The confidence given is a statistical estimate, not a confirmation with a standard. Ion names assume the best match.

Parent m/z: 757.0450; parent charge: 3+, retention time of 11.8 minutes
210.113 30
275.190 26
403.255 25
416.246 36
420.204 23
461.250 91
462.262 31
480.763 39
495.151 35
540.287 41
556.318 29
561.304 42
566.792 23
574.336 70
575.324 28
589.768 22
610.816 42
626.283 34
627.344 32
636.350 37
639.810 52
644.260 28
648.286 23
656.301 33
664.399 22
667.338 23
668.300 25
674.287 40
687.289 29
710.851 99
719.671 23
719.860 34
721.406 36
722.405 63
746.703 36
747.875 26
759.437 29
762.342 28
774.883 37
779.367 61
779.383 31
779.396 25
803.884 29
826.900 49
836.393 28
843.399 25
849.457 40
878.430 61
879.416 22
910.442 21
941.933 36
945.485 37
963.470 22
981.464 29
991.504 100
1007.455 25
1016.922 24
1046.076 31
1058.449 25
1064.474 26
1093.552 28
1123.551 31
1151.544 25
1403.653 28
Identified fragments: nothing assigned
First choice: none found
Observed mass: 2268.113 Da

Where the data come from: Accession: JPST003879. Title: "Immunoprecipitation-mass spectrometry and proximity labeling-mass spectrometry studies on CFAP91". The biological material was derived from Mus musculus. The study asks which proteins interact with or lie close to the radial spoke 3 protein CFAP91 in mouse testis and sperm. Testis lysates from wild-type mice and from Cfap91 knockout mice rescued with a CFAP91-BioID2-3xFLAG transgene were immunoprecipitated with anti-FLAG. Sperm from the same genotypes were biotin-labelled and streptavidin pull-downs were analysed by LC-MS/MS. Sample details: method: nanoLC-MS/MS, timsTOF Pro. Protein digestion was performed with trypsin.